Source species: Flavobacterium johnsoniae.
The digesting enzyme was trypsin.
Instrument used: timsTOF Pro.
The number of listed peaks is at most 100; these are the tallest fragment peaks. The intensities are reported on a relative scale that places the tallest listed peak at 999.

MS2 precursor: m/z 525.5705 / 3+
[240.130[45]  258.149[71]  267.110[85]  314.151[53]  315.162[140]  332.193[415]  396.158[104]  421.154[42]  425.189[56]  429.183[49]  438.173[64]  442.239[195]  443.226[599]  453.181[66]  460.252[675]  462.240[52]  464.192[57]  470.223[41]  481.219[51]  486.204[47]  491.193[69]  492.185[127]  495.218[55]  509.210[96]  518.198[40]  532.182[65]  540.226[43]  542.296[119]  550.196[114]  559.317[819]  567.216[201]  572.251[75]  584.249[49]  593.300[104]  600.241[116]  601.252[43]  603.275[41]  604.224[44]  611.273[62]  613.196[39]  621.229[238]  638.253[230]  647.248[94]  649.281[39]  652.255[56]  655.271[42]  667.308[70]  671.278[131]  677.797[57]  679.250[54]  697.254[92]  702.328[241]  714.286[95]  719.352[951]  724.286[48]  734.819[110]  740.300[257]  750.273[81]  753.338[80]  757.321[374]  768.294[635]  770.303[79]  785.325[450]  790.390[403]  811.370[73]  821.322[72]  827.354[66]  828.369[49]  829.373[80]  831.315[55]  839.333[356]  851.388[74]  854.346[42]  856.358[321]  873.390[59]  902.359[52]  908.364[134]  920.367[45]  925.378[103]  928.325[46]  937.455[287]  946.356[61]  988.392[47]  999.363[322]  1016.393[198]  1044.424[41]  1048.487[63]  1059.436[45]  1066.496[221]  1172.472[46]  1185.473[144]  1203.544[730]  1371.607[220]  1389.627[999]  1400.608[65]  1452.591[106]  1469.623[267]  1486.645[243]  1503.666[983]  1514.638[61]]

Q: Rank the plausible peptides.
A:
1. ANGEHEFAC(+57.02)VQGQK (prob. 99%)

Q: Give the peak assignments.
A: y(3) 332.193, y(4) 460.252, y(5) 559.317, y(6) 719.352, y(7) 790.390, y(8) 937.455, y(9) 1066.496, y(12) 1389.627, y(13) 1503.666, b(5) 509.210, b(6) 638.253, b(7) 785.325, b(8) 856.358, b(9) 1016.393, y(2)-NH3 258.149, y(3)-NH3 315.162, y(4)-H2O 442.239, y(4)-NH3 443.226, y(5)-NH3 542.296, y(6)-NH3 702.328, y(9)-H2O 1048.487, y(12)-H2O 1371.607, y(13)-NH3 1486.645, b(5)-NH3 492.185, b(6)-NH3 621.229, b(7)-NH3 768.294, b(8)-NH3 839.333, b(9)-NH3 999.363, a(5) 481.219, a(8) 828.369, a(9) 988.392, int(EH) 267.110, int(NGEH) 438.173

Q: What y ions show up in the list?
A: y3, y4, y5, y6, y7, y8, y9, y12 and y13.

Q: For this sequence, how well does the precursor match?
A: The error is -3.0 ppm, given a calculated m/z of 525.5721.

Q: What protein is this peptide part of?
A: Quinol:cytochrome c oxidoreductase iron-sulfur protein (SAMN05444388_101280, A0A1M5G6W1), residues 684 to 697 (not unique: other genes encoding it, 1).

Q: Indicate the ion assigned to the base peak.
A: You are looking at y(12) at m/z 1389.627, which corresponds to the last 12 residues (GEHEFACVQGQK), charge 1+.